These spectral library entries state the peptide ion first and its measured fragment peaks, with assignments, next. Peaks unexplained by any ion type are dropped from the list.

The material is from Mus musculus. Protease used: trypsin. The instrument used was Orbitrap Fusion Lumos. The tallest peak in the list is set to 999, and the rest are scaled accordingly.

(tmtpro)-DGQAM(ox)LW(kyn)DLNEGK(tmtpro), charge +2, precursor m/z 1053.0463
305.2146	569	whole tag
392.2468	104	a1
420.2422	999	b1
451.3207	850	y1
477.2638	211	b2
508.3423	920	y2
577.3269	278	a3
605.3228	671	b3
619.3738	104	y3-H2O
637.3854	447	y3
648.3653	166	a4
676.3588	718	b4
751.4285	386	y4
759.3970	381	b5-CH4SO
823.3961	195	b5
864.5115	600	y5
872.4811	276	b6-CH4SO
979.5377	266	y6
1021.0443	135	p-CH4SO++
1062.5564	180	b7-CH4SO
1152.5883	152	y7-NH3
1169.6125	205	y7
1177.5808	402	b8-CH4SO
1241.5778	154	b8
1282.6895	127	y8
Reliability: 0.90